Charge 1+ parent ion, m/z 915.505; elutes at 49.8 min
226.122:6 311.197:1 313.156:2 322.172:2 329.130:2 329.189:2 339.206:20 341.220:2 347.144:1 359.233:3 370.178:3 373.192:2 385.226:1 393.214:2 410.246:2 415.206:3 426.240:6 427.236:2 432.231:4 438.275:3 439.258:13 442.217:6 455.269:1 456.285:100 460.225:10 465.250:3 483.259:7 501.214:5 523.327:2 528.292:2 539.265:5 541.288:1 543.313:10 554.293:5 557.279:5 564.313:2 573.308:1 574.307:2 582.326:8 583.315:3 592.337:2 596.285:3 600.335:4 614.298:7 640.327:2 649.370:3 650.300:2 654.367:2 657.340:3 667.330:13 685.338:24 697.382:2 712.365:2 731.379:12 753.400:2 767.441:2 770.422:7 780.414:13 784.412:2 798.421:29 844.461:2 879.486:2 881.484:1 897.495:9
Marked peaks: 226.122 (int PQ), 313.156 (int SPQ), 339.206 (int PQL), 341.220 (y3-H2O), 359.233 (y3), 370.178 (int GSPQ), 373.192 (b4), 426.240 (int SPQL), 427.236 (int SPQL iso1), 432.231 (a5), 438.275 (y4-H2O), 439.258 (y4-NH3), 442.217 (b5-H2O), 456.285 (y4), 460.225 (b5), 539.265 (b6-H2O), 543.313 (y5), 557.279 (b6), 582.326 (y6-H2O), 583.315 (y6-NH3), 600.335 (y6), 657.340 (a7), 667.330 (b7-H2O), 685.338 (b7), 731.379 (y7), 770.422 (a8), 780.414 (b8-H2O), 798.421 (b8), 844.461 (y8), 897.495 (precursor-H2O)
Candidate peptides:
- ALMGSPQLV (near certain)
Modifications: none
Monoisotopic mass: 914.4895 Da
Cleavages seen: 8 of 8
Measured neutral mass: 914.498 Da
Order not fixed by the main ion series: none

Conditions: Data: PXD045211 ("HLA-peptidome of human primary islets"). The sample was prepared from Homo sapiens. Sample conditions: material: pancreatic islets; clinical group: non-diabetic donor; treatment: none (untreated); extract: HLA class I-bound peptides (W6/32 immunoprecipitation). The samples were not digested with a protease. The peptides were measured on timsTOF SCP.